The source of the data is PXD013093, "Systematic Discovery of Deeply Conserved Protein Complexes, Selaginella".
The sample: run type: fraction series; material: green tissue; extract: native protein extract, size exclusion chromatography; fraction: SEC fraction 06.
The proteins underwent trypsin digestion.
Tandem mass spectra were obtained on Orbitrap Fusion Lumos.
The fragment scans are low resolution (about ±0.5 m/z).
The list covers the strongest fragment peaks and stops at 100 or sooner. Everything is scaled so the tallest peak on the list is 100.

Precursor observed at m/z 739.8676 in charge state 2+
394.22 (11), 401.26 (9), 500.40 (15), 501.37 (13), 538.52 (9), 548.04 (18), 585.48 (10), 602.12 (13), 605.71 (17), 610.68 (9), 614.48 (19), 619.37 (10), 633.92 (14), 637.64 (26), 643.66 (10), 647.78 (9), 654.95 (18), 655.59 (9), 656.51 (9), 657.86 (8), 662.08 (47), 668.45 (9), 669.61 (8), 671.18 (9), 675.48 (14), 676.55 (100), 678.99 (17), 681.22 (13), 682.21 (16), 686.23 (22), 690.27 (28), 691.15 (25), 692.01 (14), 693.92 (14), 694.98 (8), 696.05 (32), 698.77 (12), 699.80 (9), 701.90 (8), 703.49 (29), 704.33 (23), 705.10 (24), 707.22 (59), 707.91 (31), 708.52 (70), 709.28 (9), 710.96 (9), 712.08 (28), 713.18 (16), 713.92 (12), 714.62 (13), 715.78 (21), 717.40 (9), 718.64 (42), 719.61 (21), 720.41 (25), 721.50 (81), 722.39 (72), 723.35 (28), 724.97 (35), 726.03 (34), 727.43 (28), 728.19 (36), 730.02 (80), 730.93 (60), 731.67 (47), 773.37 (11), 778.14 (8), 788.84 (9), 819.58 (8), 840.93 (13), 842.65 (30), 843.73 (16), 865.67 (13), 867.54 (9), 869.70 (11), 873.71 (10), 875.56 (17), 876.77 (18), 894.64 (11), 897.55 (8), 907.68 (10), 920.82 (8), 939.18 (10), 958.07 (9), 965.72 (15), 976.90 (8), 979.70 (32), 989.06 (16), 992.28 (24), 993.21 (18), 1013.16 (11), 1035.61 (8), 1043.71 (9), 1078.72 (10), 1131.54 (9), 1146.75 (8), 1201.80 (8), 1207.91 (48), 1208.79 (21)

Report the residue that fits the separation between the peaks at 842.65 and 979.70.
The gap amounts to 137.05; the matching residue is histidine (H) at residue mass 137.06.

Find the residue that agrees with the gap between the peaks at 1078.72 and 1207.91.
The spacing of 129.19 matches glutamate (E), whose residue mass is 129.04.

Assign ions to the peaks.
614.48	y5
842.65	y7
979.70	y8
865.67	b8
1078.72	b10
1207.91	b11
500.40	b5 or y4
843.73	y7 isotope
1208.79	b11 isotope

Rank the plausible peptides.
VAVDDHVENVEPR - high, 99%

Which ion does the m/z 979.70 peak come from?
That's y8 at m/z 979.70, in other words the last 8 residues (HVENVEPR), charge 1+.

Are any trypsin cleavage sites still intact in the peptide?
No missed sites.

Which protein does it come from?
Uncharacterized protein (SELMODRAFT_446268, D8SPZ7), residues 1870 to 1882 (not unique: other genes encoding it, 1).

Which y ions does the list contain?
y5, y7 and y8.